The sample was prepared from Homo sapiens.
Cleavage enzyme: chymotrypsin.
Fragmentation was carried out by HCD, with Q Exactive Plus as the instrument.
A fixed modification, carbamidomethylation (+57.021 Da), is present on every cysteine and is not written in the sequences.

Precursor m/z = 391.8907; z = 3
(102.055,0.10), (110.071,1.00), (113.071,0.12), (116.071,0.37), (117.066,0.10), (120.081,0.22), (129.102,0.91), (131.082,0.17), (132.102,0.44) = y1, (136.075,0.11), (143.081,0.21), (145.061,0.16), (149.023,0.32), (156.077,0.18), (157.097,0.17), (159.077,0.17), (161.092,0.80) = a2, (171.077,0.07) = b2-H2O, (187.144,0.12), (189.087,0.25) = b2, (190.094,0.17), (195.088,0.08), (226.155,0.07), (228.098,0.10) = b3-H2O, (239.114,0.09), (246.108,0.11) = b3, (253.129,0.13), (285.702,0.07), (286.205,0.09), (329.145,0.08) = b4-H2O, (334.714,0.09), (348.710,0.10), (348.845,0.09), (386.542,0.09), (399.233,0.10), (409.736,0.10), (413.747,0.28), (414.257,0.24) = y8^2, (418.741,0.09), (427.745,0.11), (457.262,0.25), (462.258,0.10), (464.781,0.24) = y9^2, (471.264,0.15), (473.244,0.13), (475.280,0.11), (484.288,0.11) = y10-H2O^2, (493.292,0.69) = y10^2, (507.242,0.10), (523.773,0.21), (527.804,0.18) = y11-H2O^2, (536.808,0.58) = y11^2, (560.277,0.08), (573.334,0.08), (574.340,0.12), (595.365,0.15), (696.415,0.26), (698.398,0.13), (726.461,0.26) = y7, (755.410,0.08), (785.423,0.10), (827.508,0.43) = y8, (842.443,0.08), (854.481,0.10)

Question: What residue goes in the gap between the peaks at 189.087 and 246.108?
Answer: Gap: 57.021 | Match: glycine (G) | Residue mass: 57.021

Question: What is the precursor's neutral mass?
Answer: It is 1172.650 Da, since (m/z − 1.00728) × 3 gives that value.

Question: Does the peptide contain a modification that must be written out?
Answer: No modification to report.

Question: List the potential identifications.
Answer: TSGTTGRPKGVL
Posterior probability: 0.99

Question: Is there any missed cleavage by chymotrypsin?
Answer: The peptide contains none.